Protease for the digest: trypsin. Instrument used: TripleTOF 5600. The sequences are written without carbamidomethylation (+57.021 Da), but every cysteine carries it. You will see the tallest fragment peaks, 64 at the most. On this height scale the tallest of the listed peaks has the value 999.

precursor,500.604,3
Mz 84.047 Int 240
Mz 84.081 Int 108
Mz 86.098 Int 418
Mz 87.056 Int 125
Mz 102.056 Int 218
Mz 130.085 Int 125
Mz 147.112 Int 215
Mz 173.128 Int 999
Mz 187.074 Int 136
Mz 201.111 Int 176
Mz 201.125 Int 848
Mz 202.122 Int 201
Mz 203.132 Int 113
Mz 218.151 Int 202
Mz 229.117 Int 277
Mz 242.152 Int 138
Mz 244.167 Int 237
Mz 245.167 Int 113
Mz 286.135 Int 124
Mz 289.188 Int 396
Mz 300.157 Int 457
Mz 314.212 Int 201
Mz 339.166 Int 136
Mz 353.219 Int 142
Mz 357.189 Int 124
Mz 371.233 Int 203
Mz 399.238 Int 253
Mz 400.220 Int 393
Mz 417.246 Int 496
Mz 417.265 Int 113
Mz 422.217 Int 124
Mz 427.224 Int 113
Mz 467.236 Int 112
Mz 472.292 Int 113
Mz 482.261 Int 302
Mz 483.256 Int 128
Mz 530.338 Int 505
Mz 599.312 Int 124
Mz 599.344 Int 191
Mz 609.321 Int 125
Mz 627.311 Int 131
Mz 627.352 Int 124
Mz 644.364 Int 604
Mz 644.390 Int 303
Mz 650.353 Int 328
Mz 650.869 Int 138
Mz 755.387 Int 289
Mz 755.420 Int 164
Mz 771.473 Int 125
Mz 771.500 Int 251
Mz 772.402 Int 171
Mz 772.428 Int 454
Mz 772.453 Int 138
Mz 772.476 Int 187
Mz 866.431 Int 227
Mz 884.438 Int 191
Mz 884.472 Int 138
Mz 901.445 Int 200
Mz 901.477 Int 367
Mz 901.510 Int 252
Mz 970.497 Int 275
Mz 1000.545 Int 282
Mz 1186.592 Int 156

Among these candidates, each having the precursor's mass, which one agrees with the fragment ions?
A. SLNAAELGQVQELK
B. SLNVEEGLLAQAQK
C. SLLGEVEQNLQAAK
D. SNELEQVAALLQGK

The answer is SLLGEVEQNLQAAK, option C.

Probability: 0.99
Identified fragments: 173.128 = a2+, 201.125 = b2+, 644.364 = y6+, 530.338 = y5+, 417.246 = y4+, 300.157 = int. LGE, 772.428 = y7+, 86.098 = immonium L/I, 289.188 = y3+, 400.220 = y4-NH3+, 901.477 = y8+, 650.353 = y12++, 482.261 = b5-H2O+, 1000.545 = y9+, 229.117 = int. EV, 970.497 = b9+, 399.238 = y4-H2O+, 102.056 = immonium E, 147.112 = y1+, 371.233 = b4+, 218.151 = y2+, 314.212 = b3+, 599.344 = b6+, 884.438 = y8-NH3+, 755.420 = y7-NH3+, 1186.592 = y11+, 353.219 = b4-H2O+, 242.152 = int. LQ, 187.074 = int. GE, 87.056 = immonium N, 130.085 = y1-NH3+, 627.352 = y6-NH3+, 84.081 = immonium K-NH3